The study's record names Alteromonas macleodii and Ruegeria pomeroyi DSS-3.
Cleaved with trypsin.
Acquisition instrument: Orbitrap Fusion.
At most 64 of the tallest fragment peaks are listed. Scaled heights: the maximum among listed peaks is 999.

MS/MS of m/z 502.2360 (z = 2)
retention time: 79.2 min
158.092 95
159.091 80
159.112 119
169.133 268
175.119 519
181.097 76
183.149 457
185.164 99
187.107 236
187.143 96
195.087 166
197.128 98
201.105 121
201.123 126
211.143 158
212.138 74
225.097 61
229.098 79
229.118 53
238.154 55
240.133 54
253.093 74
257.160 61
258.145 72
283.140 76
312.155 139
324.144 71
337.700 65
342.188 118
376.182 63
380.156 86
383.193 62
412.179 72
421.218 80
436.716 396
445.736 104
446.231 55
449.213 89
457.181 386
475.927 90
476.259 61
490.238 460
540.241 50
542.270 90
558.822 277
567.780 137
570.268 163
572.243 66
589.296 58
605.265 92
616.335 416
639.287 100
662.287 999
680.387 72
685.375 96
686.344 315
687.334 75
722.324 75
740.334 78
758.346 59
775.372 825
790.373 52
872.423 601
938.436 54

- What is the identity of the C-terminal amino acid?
  It is arginine (R).

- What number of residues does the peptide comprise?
  8 residues long.

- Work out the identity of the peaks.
  - y1, 175.119
- y3, 490.238
- y4, 605.265
- y5, 662.287
- y6, 775.372
- y7, 872.423
- y7(2+), 436.716
- b2, 229.098
- b3, 342.188
- y1-17, 158.092
- y6-17, 758.346
- a2, 201.105
- internal PL-28, 183.149
- internal PL, 211.143
- internal PLGD, 383.193
- imm. W, 159.091

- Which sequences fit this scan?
  MPLGDWER
Certainty: 99%
Other candidates: nothing close

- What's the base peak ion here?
  It is y5 at m/z 662.287: the last 5 residues (GDWER), charge 1+.

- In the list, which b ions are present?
  b2 and b3.

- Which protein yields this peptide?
  Metallopeptidase, family M24 (SPO2440, Q5LQP8, Ruegeria pomeroyi), residues 126 to 133.